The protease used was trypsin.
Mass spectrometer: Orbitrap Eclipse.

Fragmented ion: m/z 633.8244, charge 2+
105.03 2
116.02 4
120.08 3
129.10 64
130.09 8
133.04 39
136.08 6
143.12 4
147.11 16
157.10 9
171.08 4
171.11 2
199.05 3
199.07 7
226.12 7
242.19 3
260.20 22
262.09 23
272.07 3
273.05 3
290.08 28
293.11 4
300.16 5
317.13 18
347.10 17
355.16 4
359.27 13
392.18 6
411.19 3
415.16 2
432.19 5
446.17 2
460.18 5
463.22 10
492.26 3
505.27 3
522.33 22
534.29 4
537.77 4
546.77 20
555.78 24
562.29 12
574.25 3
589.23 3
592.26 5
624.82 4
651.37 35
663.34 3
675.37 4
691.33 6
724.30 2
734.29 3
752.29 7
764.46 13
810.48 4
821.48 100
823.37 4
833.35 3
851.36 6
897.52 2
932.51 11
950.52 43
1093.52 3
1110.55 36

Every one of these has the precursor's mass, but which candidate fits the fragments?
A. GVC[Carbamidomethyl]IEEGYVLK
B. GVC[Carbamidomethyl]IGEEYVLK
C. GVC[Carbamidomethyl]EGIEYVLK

GVC[Carbamidomethyl]EGIEYVLK, listed as C. b and y ions with a match: 9 for A, 10 for B and 13 for C.

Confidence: high
Assigned peaks:
129.10: a2
130.09: y1-NH3
133.04: Imm-C(cam)
136.08: Imm-Y
143.12: int(GI-CO)
147.11: y1
157.10: b2
171.11: int(GI)
242.19: y2-H2O
260.20: y2
262.09: int(C[Carbamidomethyl]E-CO)
272.07: int(C[Carbamidomethyl]E-H2O)
290.08: int(C[Carbamidomethyl]E)
293.11: int(EY)
300.16: int(EGI)
317.13: b3
347.10: int(C[Carbamidomethyl]EG)
359.27: y3
392.18: int(EYV)
446.17: b4
460.18: int(C[Carbamidomethyl]EGI)
463.22: int(GIEY)
505.27: int(IEYV)
522.33: y4
546.77: y9-H2O++
555.78: y9++
624.82: prec-H2O++
651.37: y5
764.46: y6
821.48: y7
932.51: y8-H2O
950.52: y8
1093.52: y9-NH3
1110.55: y9